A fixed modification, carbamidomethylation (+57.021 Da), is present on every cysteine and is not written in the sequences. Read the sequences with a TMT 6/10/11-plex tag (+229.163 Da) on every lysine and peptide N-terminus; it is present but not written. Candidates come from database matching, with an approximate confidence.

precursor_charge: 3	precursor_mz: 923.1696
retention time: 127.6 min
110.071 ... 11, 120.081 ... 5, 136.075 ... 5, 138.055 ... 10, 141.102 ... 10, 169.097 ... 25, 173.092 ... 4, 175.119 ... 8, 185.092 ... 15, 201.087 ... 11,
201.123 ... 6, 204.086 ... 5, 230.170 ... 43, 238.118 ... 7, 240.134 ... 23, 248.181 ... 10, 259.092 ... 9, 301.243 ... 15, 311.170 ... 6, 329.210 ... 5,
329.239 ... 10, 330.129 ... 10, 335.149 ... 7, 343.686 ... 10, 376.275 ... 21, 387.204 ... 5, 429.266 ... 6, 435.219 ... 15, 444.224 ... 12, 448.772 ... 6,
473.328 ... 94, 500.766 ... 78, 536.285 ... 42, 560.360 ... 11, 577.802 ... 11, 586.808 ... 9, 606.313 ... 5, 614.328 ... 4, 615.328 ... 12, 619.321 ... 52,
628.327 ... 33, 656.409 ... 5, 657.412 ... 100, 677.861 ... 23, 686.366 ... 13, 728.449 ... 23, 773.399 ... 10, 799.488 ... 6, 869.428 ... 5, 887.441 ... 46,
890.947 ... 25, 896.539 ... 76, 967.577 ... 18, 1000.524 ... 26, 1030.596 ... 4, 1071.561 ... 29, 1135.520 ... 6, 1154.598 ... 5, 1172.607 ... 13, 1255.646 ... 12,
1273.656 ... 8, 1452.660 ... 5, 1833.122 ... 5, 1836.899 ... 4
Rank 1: AQGEASNLATTVAEEVAPAAPSPK
Match probability: 99%
Could also be: none in contention
Mods: only the fixed ones | Theoretical neutral mass: 2766.4805 Da | Error: +2.3 ppm | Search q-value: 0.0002 | Protein: Armadillo repeat-containing X-linked protein 2 (Armcx2, Q6A058) | Taxon: Mus musculus | Order not shown by the fragments: A1-Q2, G3-E4, V12-V16
Fragment ions: 376.275: y1 | 473.328: y2 | 560.360: y3 | 657.412: y4 | 329.210: y4++ | 728.449: y5 | 799.488: y6 | 896.539: y7 | 448.772: y7++ | 967.577: y8 | 429.266: b2 | 615.328: b4 | 686.366: b5 | 773.399: b6 | 887.441: b7 | 1000.524: b8 | 1071.561: b9 | 1172.607: b10 | 1273.656: b11 | 869.428: b7-H2O | 1154.598: b10-H2O | 1255.646: b11-H2O | 141.102: AP-CO internal | 169.097: AP internal | 173.092: AT internal | 185.092: PS internal | 201.087: EA internal | 201.123: TV internal | 240.134: APA internal | 259.092: EE internal | 311.170: APAA internal | 330.129: AEE internal | 230.170: whole tag

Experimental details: Organism(s): Mus musculus. Sample conditions: material: primary lung fibroblasts; tmt channels: control, hypoosmotic, hyperosmotic, low temperature, high temperature (duplicates) mixed in one run. For digestion, trypsin was used. Data were collected with HCD fragmentation on Q Exactive.